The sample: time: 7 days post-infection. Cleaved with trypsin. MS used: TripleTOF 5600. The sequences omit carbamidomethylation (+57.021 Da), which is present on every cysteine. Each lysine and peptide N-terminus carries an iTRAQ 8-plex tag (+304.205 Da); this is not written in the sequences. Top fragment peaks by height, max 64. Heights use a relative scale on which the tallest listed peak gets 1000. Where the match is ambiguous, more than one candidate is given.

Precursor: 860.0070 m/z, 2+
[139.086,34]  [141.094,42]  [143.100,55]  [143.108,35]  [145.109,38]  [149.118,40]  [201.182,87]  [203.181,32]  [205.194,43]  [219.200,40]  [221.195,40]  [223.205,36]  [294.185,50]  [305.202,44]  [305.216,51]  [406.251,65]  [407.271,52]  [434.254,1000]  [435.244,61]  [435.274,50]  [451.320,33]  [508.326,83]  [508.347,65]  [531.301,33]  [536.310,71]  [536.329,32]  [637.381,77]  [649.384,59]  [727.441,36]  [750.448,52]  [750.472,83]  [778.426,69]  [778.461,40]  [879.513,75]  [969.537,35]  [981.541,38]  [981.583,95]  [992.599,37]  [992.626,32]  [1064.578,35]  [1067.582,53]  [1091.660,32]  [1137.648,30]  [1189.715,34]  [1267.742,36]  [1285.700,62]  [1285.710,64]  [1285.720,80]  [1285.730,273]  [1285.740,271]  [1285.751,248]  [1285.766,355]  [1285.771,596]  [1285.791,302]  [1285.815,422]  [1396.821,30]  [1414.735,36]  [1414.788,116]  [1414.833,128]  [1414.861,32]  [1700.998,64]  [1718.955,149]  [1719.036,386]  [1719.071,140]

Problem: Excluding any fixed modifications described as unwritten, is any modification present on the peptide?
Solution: No reportable modification.

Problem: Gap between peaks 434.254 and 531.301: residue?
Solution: Observed 97.047, residue mass 97.053, matched to proline (P).

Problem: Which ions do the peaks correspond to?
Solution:
451.320,y1 +K
508.347,y2 +G
637.381,y3 +E
750.472,y4 +L
879.513,y5 +E
992.599,y6 +L
1091.660,y7 +V
1285.766,y9 +PP
434.254,b1 +E
531.301,b2 +P
727.441,b4 +PV
969.537,b6 +LE
1267.742,y9-H2O
536.310,PPVLE internal
305.216,intact tag

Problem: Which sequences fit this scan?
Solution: EPPVLELEGK, 0.99

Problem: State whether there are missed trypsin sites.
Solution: There are none.

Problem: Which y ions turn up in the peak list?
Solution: y1, y2, y3, y4, y5, y6, y7 and y9.

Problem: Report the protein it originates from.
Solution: Adenylyl cyclase-associated protein (CAP1, A0ABI8AJ08), residues 322 to 331.

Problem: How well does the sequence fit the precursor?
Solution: Taking 860.0111 as the calculated m/z, the error equals -4.7 ppm.